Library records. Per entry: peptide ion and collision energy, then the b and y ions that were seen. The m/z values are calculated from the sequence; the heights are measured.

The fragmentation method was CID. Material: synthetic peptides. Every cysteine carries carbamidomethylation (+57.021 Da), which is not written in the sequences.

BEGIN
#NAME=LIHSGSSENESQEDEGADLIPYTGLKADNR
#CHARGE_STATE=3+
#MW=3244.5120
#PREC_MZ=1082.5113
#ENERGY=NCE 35
       mz    Height       Ion
  364.234     0.040        b3
  437.741     0.020      y8²⁺
  451.266     0.020        b4
  475.226     0.020        y4
  567.799     0.340     y10²⁺
  595.320     0.020        b6
  603.321     0.040        y5
  624.341     0.040     y11²⁺
  680.883     0.090     y12²⁺
  682.352     0.030        b7
  699.810     0.020     b13²⁺
  716.405     0.010        y6
  738.396     0.020     y13²⁺
  757.324     0.010     b14²⁺
  773.426     0.100        y7
  802.426     0.050     y15²⁺
  811.394     0.030        b8
  821.845     0.020     b15²⁺
  850.356     0.010     b16²⁺
  866.947     0.100     y16²⁺
  874.474     0.080        y8
  885.874     0.020     b17²⁺
  924.460     0.050     y17²⁺
  925.437     0.070        b9
  943.388     0.170     b18²⁺
  988.982     0.020     y18²⁺
  999.930     0.140     b19²⁺
 1037.537     0.050        y9
 1053.011     0.030     y19²⁺
 1054.480     0.070       b10
 1056.472     0.100     b20²⁺
 1096.527     0.030     y20²⁺
 1134.590     1.000       y10
 1141.512     0.020       b11
 1161.048     0.020     y21²⁺
 1218.070     0.040     y22²⁺
 1237.054     0.020     b23²⁺
 1247.674     0.080       y11
 1265.564     0.010     b24²⁺
 1269.571     0.030       b12
 1282.591     0.040     y23²⁺
 1326.107     0.080     y24²⁺
 1360.758     0.040       y12
 1369.623     0.070     y25²⁺
 1398.613     0.250       b13
 1421.672     0.020     b27²⁺
 1441.650     0.380     y27²⁺
 1475.785     0.030       y13
 1479.186     0.230     b28²⁺
 1510.179     0.080     y28²⁺
 1513.640     0.060       b14
 1536.207     0.010     b29²⁺
 1642.683     0.030       b15
 1732.886     0.010       y16
 1770.741     0.010       b17
 1885.768     0.050       b18
 1998.852     0.010       b19
END

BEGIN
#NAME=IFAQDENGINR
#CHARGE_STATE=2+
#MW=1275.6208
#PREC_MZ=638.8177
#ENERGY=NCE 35
       mz    Height       Ion
  261.160     0.318        b2
  289.162     0.182        y2
  332.197     0.114        b3
  402.246     0.045        y3
  459.267     0.227        y4
  460.255     0.159        b4
  473.223     0.068      y8²⁺
  508.741     0.477      y9²⁺
  573.310     0.318        y5
  575.282     0.182        b5
  582.276     0.205     y10²⁺
  702.353     0.227        y6
  704.325     0.068        b6
  817.380     0.568        y7
  818.368     0.227        b7
  875.389     0.068        b8
  945.438     0.318        y8
  988.473     0.091        b9
 1016.476     1.000        y9
 1102.516     0.045       b10
 1163.544     0.045       y10
END

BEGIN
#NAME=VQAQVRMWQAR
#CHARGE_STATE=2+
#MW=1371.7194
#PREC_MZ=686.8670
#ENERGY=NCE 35
       mz    Height       Ion
  228.134     0.370        b2
  246.156     0.093        y2
  299.171     0.204        b3
  341.703     0.037      b6²⁺
  374.215     0.185        y3
  407.224     0.019      b7²⁺
  424.221     0.056      y6²⁺
  427.230     0.222        b4
  473.756     0.130      y7²⁺
  500.263     0.074      b8²⁺
  526.298     0.185        b5
  537.785     0.130      y8²⁺
  560.294     0.556        y4
  564.293     0.167      b9²⁺
  573.303     0.426      y9²⁺
  599.811     0.111     b10²⁺
  637.333     0.259     y10²⁺
  682.399     0.037        b6
  691.334     0.352        y5
  813.440     0.315        b7
  847.436     0.056        y6
  946.504     0.056        y7
  999.519     0.444        b8
 1074.562     0.019        y8
 1127.578     0.481        b9
 1145.600     0.074        y9
 1198.615     1.000       b10
END

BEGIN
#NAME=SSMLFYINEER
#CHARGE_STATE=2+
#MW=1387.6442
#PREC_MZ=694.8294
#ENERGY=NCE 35
       mz    Height       Ion
  304.162     0.070        y2
  306.112     0.090        b3
  419.196     0.200        b4
  433.204     0.090        y3
  542.277     0.020      y8²⁺
  547.247     0.520        y4
  566.264     0.320        b5
  660.331     0.430        y5
  729.328     0.230        b6
  823.394     1.000        y6
  842.412     0.290        b7
  956.455     0.060        b8
  970.463     0.890        y7
 1083.547     0.200        y8
 1085.497     0.070        b9
 1214.587     0.090        y9
END

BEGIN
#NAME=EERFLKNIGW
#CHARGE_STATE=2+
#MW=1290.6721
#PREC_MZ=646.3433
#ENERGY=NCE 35
       mz    Height       Ion
  205.097     0.171        y1
  259.092     0.049        b2
  262.119     0.268        y2
  338.177     0.049      b5²⁺
  375.203     0.146        y3
  402.224     0.122      b6²⁺
  415.194     0.146        b3
  459.246     0.293      b7²⁺
  489.246     0.146        y4
  515.788     0.585      b8²⁺
  517.301     0.463      y8²⁺
  544.298     0.708      b9²⁺
  562.262     0.171        b4
  581.822     1.000      y9²⁺
  617.341     0.415        y5
  675.346     0.708        b5
  730.425     0.073        y6
  803.441     0.927        b6
  877.493     0.098        y7
  917.484     0.293        b7
 1030.568     0.293        b8
 1033.594     0.049        y8
 1087.589     0.146        b9
END

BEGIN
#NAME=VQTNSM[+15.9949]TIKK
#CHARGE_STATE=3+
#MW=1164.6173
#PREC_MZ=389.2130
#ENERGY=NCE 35
       mz    Height       Ion
  147.113     0.050        y1
  194.650     0.010      y3²⁺
  228.134     0.120        b2
  245.173     0.020      y4²⁺
  275.208     0.030        y2
  318.691     0.020      y5²⁺
  329.182     0.200        b3
  362.207     0.110      y6²⁺
  419.229     0.070      y7²⁺
  443.225     0.030        b4
  469.752     1.000      y8²⁺
  489.340     0.050        y4
  510.263     0.050      b9²⁺
  530.257     0.020        b5
  533.782     0.280      y9²⁺
END

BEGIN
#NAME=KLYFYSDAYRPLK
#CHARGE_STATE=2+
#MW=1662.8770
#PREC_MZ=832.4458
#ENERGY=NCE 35
       mz    Height       Ion
  357.250     0.090        y3
  374.229     0.010      y6²⁺
  405.250     0.090        b3
  475.259     0.010      y8²⁺
  494.742     0.020      b8²⁺
  513.351     0.090        y4
  552.318     0.090        b4
  556.790     0.050      y9²⁺
  630.325     0.040     y10²⁺
  654.325     0.060     b10²⁺
  676.414     0.110        y5
  702.851     0.030     b11²⁺
  711.856     0.480     y11²⁺
  715.381     0.130        b5
  747.451     0.400        y6
  759.393     0.210     b12²⁺
  768.398     1.000     y12²⁺
  802.413     0.080        b6
  862.478     0.130        y7
  917.440     0.240        b7
  949.510     0.350        y8
  988.477     0.040        b8
 1112.573     0.370        y9
 1151.541     0.080        b9
 1259.642     0.270       y10
 1307.642     0.220       b10
 1404.695     0.010       b11
 1422.705     0.210       y11
 1517.779     0.030       b12
 1535.789     0.050       y12
END

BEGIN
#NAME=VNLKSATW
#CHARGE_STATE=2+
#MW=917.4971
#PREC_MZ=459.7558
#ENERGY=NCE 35
       mz    Height       Ion
  205.097     0.570        y1
  214.119     0.580        b2
  228.152     0.080      b4²⁺
  306.145     0.260        y2
  307.187     0.060      b6²⁺
  327.203     0.270        b3
  353.200     0.040      y6²⁺
  357.711     0.060      b7²⁺
  377.182     0.030        y3
  410.222     0.030      y7²⁺
  464.214     0.020        y4
  542.330     0.030        b5
  592.309     0.570        y5
  613.367     0.150        b6
  705.393     1.000        y6
  714.414     0.870        b7
  819.436     0.190        y7
END

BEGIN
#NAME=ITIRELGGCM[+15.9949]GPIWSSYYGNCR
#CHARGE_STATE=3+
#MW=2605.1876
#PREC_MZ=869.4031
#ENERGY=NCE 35
       mz    Height       Ion
  335.150     0.050        y2
  392.240     0.020      b7²⁺
  416.674     0.010      y6²⁺
  420.751     0.010      b8²⁺
  449.193     0.070        y3
  460.190     0.010      y7²⁺
  484.324     0.070        b4
  500.766     0.030      b9²⁺
  503.706     0.030      y8²⁺
  506.214     0.460        y4
  574.284     0.060     b10²⁺
  596.746     0.290      y9²⁺
  602.794     0.090     b11²⁺
  613.367     0.070        b5
  651.321     0.160     b12²⁺
  653.288     0.050     y10²⁺
  669.277     0.630        y5
  701.814     0.100     y11²⁺
  707.863     0.730     b13²⁺
  726.451     0.330        b6
  730.325     0.230     y12²⁺
  783.472     0.240        b7
  800.902     1.000     b14²⁺
  803.842     0.230     y13²⁺
  832.341     0.550        y6
  840.494     0.260        b8
  844.418     0.470     b15²⁺
  883.858     0.040     y14²⁺
  887.934     0.100     b16²⁺
  912.369     0.260     y15²⁺
  919.373     0.550        y7
  940.879     0.360     y16²⁺
  969.466     0.330     b17²⁺
  997.421     0.070     y17²⁺
 1000.524     0.130        b9
 1006.405     1.000        y8
 1050.998     0.510     b18²⁺
 1061.943     0.100     y18²⁺
 1079.508     0.120     b19²⁺
 1136.530     0.070     b20²⁺
 1139.993     0.070     y19²⁺
 1147.560     0.170       b10
 1192.484     0.670        y9
 1196.535     0.070     y20²⁺
 1204.581     0.170       b11
 1216.545     0.090     b21²⁺
 1247.059     0.030     y21²⁺
 1301.634     0.020       b12
 1305.568     0.030       y10
 1402.621     0.050       y11
 1414.718     0.220       b13
 1459.642     0.060       y12
 1600.797     0.020       b14
END

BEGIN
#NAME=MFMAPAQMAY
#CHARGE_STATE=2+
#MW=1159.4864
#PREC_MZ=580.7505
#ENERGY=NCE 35
       mz    Height       Ion
  182.081     0.350        y1
  253.118     0.125        y2
  279.116     0.075        b2
  384.159     0.275        y3
  410.157     0.300        b3
  481.194     1.000        b4
  649.284     0.075        b6
  680.307     0.975        y6
  751.344     0.200        y7
  777.342     0.275        b7
  908.383     0.150        b8
  979.420     0.850        b9
END

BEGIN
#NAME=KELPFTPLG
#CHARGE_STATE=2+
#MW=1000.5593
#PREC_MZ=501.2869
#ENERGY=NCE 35
       mz    Height       Ion
  189.123     0.020        y2
  258.145     0.040        b2
  286.176     0.790        y3
  371.229     0.980        b3
  387.224     0.180        y4
  407.229     0.240      b7²⁺
  463.771     0.630      b8²⁺
  468.282     0.040        b4
  534.292     0.030        y5
  615.350     0.150        b5
  631.345     0.990        y6
  716.398     1.000        b6
  744.429     0.080        y7
  813.451     0.010        b7
END

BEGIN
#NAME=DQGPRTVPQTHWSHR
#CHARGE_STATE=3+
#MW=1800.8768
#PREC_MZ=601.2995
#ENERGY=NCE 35
       mz    Height       Ion
  175.119     0.074        y1
  244.093     0.074        b2
  312.178     0.074        y2
  361.678     0.259      y5²⁺
  399.210     0.370        y3
  412.202     0.222      y6²⁺
  426.222     0.037      b8²⁺
  490.251     0.074      b9²⁺
  524.757     0.370      y8²⁺
  540.775     0.148     b10²⁺
  574.291     0.074      y9²⁺
  585.289     1.000        y4
  609.305     0.148     b11²⁺
  702.344     0.259     b12²⁺
  722.348     0.370        y5
  745.860     0.111     b13²⁺
  751.392     0.111     y12²⁺
  754.384     0.667        b7
  779.903     0.481     y13²⁺
  814.390     0.333     b14²⁺
  823.396     0.333        y6
  951.454     0.074        y7
  979.496     0.148        b9
 1048.507     0.074        y8
 1080.543     0.185       b10
END